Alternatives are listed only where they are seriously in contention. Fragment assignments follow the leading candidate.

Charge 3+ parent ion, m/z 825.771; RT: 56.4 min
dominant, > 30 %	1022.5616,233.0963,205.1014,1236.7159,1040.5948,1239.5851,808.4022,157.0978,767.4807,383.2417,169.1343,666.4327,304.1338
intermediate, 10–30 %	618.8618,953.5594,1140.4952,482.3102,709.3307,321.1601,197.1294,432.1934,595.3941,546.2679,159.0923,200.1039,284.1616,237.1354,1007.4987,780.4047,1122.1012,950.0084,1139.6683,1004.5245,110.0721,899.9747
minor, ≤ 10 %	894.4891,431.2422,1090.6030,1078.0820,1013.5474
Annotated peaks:
383.24  y3 +HVK
482.31  y4 +V
595.39  y5 +L
666.43  y6 +A
767.48  y7 +T
953.56  y8 +W
1040.59  y9 +S
1139.67  y10 +V
1236.72  y11 +P
618.86  y11++
1022.56  y18++
1122.10  y20++ +AQ
233.10  b2 +TM
304.13  b3 +A
432.19  b4 +Q
1239.59  b11
1013.55  y18-H2O++
1078.08  y19-NH3++
205.10  a2
169.13  internal PV-CO
197.13  internal PV
200.10  internal AQ
237.14  internal VH
284.16  internal PVS
431.24  internal PPVH
546.27  internal PPVHD
709.33  internal PPVHDY
110.07  imm(H)
159.09  imm(W)
ID: TMAQPPVHDYVPVSWTALVHVK (confidence 0.99)
Mods: none
Calculated mass: 2474.2780 Da
Share of listed intensity explained: 80%
Cleavages seen: 12 of 21
From protein: Rhophilin-1 (RHPN1, Q8TCX5)
Protein positions: 326-347
Organism: Homo sapiens

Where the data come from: The sample was sourced from Homo sapiens. Proteolysis was carried out with trypsin. Precursor fragmentation: HCD.